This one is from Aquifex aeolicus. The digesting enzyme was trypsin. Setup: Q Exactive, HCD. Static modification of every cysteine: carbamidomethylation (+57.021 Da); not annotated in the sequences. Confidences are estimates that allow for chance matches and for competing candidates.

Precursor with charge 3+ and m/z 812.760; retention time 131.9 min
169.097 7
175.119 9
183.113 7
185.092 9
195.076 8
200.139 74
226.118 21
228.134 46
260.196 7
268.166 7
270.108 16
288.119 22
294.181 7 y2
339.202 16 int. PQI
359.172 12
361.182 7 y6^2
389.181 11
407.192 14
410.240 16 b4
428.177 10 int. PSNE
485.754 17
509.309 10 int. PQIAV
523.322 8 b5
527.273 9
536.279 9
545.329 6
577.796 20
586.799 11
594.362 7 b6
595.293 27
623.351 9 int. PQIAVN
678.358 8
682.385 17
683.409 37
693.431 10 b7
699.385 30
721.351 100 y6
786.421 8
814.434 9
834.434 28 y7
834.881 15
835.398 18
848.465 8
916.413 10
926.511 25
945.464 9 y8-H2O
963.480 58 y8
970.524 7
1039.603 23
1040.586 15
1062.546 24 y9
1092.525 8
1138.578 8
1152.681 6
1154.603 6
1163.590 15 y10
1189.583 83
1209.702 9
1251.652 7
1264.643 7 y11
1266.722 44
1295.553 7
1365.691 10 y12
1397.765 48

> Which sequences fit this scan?
LAPQIAVNYTTTTVELPSNEFK
Estimated confidence: 0.99
Further peaks fit a co-eluting peptide: ETGFPEDAVQFIDR (2+, m/z 812.38): 175.119: y1, 288.119: b3, 678.358: y5, 848.465: y7, 1092.525: y9, 1189.583: y10